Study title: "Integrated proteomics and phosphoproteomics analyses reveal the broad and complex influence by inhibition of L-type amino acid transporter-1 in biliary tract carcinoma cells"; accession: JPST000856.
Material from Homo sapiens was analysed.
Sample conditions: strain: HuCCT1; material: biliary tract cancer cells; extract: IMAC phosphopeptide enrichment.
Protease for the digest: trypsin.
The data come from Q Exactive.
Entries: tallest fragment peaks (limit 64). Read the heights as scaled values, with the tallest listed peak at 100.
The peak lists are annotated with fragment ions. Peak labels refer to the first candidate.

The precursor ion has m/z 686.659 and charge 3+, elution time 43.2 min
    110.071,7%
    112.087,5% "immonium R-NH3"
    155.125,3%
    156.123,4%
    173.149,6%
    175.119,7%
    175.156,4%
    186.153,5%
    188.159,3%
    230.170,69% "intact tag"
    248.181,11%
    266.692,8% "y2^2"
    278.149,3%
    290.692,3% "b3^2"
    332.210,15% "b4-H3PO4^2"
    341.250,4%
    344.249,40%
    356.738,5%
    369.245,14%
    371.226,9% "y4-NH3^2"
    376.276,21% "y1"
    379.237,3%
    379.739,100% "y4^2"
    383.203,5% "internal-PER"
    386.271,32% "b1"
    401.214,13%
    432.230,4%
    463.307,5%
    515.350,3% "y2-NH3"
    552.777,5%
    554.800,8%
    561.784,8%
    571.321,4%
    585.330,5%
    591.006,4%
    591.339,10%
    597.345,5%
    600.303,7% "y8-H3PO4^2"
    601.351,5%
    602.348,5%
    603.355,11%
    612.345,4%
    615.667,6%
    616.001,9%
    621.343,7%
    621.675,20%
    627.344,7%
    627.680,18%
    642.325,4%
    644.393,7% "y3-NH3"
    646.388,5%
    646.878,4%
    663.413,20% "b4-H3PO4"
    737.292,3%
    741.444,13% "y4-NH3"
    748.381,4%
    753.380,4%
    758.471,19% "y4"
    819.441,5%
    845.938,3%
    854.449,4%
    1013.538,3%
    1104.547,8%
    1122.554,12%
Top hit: (+229.16)-RPPT(+79.97)PC(+57.02)S(+79.97)DPERK(+229.16), 0.99
Modified residues: a TMT 6/10/11-plex tag on the N-terminus, phosphorylation on T4, carbamidomethylation on C6, phosphorylation on S7 and a TMT 6/10/11-plex tag on K12 | Monoisotopic mass: 2056.9572 Da | Backbone bonds with an ion: 5 of 11 | Protein match: HIRA-interacting protein 3 (HIRIP3, Q9BW71) | Protein positions: 81-92 | Protein's organism: Homo sapiens | Precursor neutral mass: 2056.955 Da | Residues whose order the peaks leave open: T4-D8, P9-E10